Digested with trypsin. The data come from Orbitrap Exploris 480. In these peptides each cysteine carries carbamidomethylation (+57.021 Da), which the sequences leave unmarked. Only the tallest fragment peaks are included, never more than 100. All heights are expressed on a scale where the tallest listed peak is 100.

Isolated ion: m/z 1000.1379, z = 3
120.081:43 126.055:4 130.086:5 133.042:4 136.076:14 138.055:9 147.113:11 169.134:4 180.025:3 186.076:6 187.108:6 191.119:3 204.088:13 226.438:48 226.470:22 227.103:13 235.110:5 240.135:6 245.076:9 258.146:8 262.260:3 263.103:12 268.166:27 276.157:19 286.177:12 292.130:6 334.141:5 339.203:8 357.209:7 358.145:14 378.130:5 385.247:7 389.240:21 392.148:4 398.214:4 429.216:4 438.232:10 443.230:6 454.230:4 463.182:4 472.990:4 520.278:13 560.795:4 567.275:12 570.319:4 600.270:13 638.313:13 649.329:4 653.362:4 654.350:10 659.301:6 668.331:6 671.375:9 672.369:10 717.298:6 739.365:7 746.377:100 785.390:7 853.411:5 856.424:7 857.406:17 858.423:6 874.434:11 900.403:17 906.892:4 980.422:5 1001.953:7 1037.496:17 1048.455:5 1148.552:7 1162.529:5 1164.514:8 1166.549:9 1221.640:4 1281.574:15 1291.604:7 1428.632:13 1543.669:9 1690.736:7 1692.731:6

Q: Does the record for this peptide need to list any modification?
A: None.

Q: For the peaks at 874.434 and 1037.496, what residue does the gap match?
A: That is a gap of 163.062, so it matches tyrosine (Y) (residue mass 163.063).

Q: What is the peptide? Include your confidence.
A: VSVVANTPSGPVEAFDFDEYQPEMLEK, 99%

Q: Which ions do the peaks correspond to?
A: y6 = 746.377 | immonium F = 120.081 | b3-H2O = 268.166 | y3 = 389.240 | y2 = 276.157 | y8 = 1037.496 | y7-NH3 = 857.406 | y10 = 1281.574 | int. PEM = 358.145 | immonium Y = 136.076 | int. PEMLE = 600.270 | int. PE = 227.103 | y11 = 1428.632 | y4 = 520.278 | b3 = 286.177 | int. PSGPVE = 567.275 | int. FD = 263.103 | y7 = 874.434 | y1 = 147.113 | b7-NH3 = 654.350 | int. DE = 245.076 | y12 = 1543.669 | b7 = 671.375 | y9 = 1166.549 | y2-H2O = 258.146 | y20²⁺ = 1164.514 | y7-H2O = 856.424 | b4 = 385.247 | y13 = 1690.736 | int. YQ = 292.130 | int. PVEAFD = 659.301 | b2 = 187.108 | int. DFD = 378.130 | int. AFD = 334.141 | y1-NH3 = 130.086 | int. FD-CO = 235.110 | b6 = 570.319 | y5 = 649.329 | b7-H2O = 653.362 | int. FDE = 392.148 | int. EAFD = 463.182

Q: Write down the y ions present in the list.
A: y1, y2, y3, y4, y5, y6, y7, y8, y9, y10, y11, y12, y13 and y20.